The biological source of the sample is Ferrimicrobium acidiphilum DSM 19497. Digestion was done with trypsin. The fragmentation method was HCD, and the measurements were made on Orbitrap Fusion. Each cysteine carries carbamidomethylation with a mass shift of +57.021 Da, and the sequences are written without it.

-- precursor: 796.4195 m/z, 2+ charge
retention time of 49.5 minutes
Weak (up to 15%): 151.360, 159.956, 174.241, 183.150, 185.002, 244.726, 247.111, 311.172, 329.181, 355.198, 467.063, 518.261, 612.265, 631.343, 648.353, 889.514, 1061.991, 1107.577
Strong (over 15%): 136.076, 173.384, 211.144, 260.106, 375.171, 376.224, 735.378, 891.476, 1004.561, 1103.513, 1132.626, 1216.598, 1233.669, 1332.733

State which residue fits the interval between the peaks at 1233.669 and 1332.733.
A gap of 99.064 fits valine (V), residue mass 99.068.

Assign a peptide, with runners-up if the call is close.
MQVTQLGVSTMQLR
Confidence: very high
Next best: none in contention

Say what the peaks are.
b2 (260.106), internal-QVT-H2O (311.172), internal-QVT (329.181), y5 (648.353), y6 (735.378), y8 (891.476), y9 (1004.561), y10 (1132.626), y11 (1233.669), y12 (1332.733)

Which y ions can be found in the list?
y5, y6, y8, y9, y10, y11 and y12.

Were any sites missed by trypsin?
None present.

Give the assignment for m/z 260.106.
Identity of m/z 260.106: b2 - the first 2 residues (MQ), charge 1+.